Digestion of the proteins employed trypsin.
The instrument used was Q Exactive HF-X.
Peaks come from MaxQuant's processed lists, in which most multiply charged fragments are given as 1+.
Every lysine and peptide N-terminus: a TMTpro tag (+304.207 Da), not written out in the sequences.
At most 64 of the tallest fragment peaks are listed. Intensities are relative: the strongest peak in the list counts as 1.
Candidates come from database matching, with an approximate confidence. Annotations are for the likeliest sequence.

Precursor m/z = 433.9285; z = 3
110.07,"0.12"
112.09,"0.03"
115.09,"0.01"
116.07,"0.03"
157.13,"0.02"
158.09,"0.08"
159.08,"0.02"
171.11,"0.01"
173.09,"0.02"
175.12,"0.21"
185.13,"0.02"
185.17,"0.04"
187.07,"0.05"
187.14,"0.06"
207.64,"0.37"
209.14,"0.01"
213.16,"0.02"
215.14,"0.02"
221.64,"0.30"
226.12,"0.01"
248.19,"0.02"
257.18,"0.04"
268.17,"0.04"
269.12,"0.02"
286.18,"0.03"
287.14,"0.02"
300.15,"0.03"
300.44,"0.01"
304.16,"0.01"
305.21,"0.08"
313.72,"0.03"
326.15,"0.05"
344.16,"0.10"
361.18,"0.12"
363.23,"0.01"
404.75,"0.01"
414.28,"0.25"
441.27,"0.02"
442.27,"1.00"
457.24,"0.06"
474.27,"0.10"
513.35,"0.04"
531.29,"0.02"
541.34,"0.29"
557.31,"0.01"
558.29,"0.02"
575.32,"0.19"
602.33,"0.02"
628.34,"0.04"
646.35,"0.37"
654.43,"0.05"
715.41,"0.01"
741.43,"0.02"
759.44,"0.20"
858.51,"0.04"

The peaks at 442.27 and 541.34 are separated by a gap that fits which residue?
They sit 99.07 apart, and that matches valine (V) (residue mass 99.07).

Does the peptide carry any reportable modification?
No, none.

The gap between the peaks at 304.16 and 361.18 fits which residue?
The match is glycine (G): gap 57.02, residue mass 57.02.

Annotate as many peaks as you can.
175.12: y1+ +R
304.16: y2+ +E
361.18: y3+ +G
474.27: y4+ +L
575.32: y5+ +T
646.35: y6+ +A
759.44: y7+ +L
858.51: y8+ +V
442.27: b1+ +H
221.64: b1++
541.34: b2+ +V
654.43: b3+ +L
363.23: b4++ +A
158.09: y1-NH3+
287.14: y2-NH3+
344.16: y3-NH3+
457.24: y4-NH3+
557.31: y5-H2O+
558.29: y5-NH3+
628.34: y6-H2O+
741.43: y7-H2O+
404.75: b5-H2O++
414.28: a1+
513.35: a2+
157.13: internal-LA-CO
159.08: internal-GE-CO
171.11: internal-LG
173.09: internal-AT
185.13: internal-LA
185.17: internal-VL-CO
187.07: internal-GE
187.14: internal-TL-CO
213.16: internal-VL
215.14: internal-TL
268.17: internal-LAT-H2O
286.18: internal-LAT
300.15: internal-LGE
110.07: imm(H)
112.09: imm(R-NH3)
305.21: tag ion

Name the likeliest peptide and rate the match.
{"HVLATLGER": 0.99}